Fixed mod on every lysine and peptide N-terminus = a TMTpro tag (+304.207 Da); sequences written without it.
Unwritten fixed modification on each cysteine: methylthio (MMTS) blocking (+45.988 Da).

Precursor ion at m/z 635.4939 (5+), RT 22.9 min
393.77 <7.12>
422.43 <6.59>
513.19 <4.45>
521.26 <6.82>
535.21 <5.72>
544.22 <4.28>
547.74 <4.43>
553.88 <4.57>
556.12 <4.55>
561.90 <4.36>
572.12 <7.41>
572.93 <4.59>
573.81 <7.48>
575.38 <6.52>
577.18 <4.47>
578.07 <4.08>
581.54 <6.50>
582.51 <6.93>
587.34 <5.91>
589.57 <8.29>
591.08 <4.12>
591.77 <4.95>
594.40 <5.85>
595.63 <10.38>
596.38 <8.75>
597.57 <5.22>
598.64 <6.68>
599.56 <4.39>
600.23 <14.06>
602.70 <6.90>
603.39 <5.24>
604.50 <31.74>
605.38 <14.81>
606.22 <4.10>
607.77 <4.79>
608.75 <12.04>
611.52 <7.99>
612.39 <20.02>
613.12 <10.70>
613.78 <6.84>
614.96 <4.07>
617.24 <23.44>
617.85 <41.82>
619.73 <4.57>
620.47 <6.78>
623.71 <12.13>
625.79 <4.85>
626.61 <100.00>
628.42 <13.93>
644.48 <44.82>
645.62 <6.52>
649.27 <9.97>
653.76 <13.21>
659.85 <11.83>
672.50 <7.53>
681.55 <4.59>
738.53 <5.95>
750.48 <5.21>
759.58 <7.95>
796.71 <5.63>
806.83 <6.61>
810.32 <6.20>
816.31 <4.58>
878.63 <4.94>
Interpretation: SEQHGSSSGLSSSYGQHGSGSHQSSGHGR
Confidence: 0.90
Alternative assignments: nothing close
Modified residues: only the fixed ones
Formula: C120[13C]7H194N44[15N]2O50
Monoisotopic mass: 3172.4227 Da
Explained intensity: 5%
Bond coverage: 4 of 28
Observed mass: 3172.433 Da
Order not shown by the fragments: S1-E2, H4-Q23, S25-R29
Marked peaks: 600.23 y6 | 649.27 b3 | 521.26 b2 | 513.19 y5

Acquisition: The sample comes from Homo sapiens. Conditions of this sample: strain: neuroblastoma cell line expressing inducible ALK-BirA*; material: cells; extract: streptavidin pull-down of biotinylated proteins. Protease: trypsin. Note that the data were acquired on Orbitrap Fusion Lumos with CID fragmentation. Expect fragment mass errors of up to 0.5 m/z.